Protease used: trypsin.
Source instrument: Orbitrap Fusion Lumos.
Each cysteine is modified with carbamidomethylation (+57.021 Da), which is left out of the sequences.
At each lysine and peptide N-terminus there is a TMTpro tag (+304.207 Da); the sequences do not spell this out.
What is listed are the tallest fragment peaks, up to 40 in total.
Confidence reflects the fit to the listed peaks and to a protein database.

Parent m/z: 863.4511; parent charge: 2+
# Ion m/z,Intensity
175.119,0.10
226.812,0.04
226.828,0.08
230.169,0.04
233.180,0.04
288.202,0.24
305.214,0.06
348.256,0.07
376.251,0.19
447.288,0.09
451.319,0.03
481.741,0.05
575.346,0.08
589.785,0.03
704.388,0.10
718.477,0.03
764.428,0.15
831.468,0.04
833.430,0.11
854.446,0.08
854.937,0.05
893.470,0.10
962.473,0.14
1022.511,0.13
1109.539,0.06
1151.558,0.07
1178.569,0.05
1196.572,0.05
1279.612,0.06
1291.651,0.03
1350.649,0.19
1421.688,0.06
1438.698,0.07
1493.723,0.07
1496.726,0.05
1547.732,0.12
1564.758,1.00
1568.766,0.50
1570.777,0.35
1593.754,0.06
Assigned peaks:
  175.119 y1 +R
  288.202 y2 +L
  764.428 y6
  893.470 y7 +E
  1022.511 y8 +E
  1151.558 y9 +E
  1279.612 y10 +Q
  1350.649 y11 +A
  376.251 b1 +A
  447.288 b2 +A
  575.346 b3 +Q
  704.388 b4 +E
  833.430 b5 +E
  962.473 b6 +E
  1109.539 b7 +F
  1196.572 b8 +S
  1438.698 b10 +LE
  1178.569 b8-H2O
  1291.651 b9-H2O
  348.256 a1
  854.446 precursor-H2O^2+
  854.937 precursor-NH3^2+
  305.214 intact tag
Peptide matches:
1. AAQEEEFSLELR (0.99)
Mods: only the fixed ones; Molecular formula: C69[13C]7H121N17[15N]2O26; Precursor mass error: -1.7 ppm; Intensity explained: 47%; Bonds covered: 10 of 11; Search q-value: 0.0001; Measured neutral mass: 1724.888 Da; Order taken from the database: L9-E10